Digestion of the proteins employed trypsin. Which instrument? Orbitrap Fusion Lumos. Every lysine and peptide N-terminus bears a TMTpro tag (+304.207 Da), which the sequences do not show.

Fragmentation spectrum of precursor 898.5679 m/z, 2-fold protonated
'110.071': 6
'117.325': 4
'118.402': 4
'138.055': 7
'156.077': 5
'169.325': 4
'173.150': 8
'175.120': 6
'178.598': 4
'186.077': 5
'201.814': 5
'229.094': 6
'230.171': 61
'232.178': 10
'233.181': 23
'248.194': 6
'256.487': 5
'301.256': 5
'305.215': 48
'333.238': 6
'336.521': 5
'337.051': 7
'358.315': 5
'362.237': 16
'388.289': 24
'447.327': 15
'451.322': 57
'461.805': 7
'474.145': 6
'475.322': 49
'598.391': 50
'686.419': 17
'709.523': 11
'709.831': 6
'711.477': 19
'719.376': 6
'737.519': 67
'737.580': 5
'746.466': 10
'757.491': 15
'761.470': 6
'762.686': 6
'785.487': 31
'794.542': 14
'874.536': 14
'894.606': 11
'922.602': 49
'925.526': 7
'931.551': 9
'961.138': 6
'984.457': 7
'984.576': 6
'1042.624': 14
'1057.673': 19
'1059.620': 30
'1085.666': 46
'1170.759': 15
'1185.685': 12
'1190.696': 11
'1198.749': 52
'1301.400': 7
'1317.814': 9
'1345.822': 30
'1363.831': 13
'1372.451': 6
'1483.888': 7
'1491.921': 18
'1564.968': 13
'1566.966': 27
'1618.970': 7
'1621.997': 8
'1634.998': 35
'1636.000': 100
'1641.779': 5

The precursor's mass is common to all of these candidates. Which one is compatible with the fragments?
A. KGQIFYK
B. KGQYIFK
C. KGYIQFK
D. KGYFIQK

B - KGQYIFK. Match counts for b and y ions: 7 for A, 11 for B, 7 for C and 5 for D.

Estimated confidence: secure, 99%
Ion assignments: 305.215 cleaved tag, 451.322 y1+, 598.391 y2+, 709.523 a1+, 711.477 y3+, 737.519 b1+, 794.542 b2+, 874.536 y4+, 894.606 a3+, 922.602 b3+, 1057.673 a4+, 1059.620 y6+, 1085.666 b4+, 1170.759 a5+, 1198.749 b5+, 1345.822 b6+